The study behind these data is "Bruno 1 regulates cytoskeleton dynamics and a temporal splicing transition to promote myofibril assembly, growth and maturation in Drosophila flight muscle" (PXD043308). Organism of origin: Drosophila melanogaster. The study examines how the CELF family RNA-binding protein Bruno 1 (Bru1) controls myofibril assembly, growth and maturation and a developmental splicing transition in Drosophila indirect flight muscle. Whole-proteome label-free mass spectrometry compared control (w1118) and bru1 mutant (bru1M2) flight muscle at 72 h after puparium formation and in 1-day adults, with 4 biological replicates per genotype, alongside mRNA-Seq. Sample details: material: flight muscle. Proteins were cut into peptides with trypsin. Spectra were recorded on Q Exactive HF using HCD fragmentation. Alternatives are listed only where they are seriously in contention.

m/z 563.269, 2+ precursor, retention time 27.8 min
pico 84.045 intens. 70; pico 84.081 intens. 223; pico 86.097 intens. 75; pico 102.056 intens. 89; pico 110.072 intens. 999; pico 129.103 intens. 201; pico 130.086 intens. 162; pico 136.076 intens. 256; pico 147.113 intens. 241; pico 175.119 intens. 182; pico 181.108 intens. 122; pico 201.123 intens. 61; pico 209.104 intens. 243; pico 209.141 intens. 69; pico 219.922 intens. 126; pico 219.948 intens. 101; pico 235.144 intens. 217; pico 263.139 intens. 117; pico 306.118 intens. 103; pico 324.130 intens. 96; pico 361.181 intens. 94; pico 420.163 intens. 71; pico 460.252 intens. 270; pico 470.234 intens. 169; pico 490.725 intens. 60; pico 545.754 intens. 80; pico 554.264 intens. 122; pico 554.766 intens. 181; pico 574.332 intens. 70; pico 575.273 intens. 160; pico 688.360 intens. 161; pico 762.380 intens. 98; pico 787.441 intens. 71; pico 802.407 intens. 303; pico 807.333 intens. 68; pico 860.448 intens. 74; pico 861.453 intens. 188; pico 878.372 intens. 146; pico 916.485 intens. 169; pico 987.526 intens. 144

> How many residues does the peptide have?
Residue count: 10.

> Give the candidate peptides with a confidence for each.
EGHNLDVGER
P(correct): 99%

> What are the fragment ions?
175.119 -> y1 +R, 361.181 -> y3 +GE, 460.252 -> y4 +V, 575.273 -> y5 +D, 688.360 -> y6 +L, 802.407 -> y7 +N, 470.234 -> y8++ +H, 324.130 -> b3 +EGH, 306.118 -> b3-H2O, 420.163 -> b4-H2O, 102.056 -> a1, 554.264 -> precursor-H2O++, 84.045 -> imm. E-H2O, 86.097 -> imm. L/I, 110.072 -> imm. H

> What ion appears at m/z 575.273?
At m/z 575.273 the ion is y5, which denotes the last 5 residues (DVGER), charge 1+.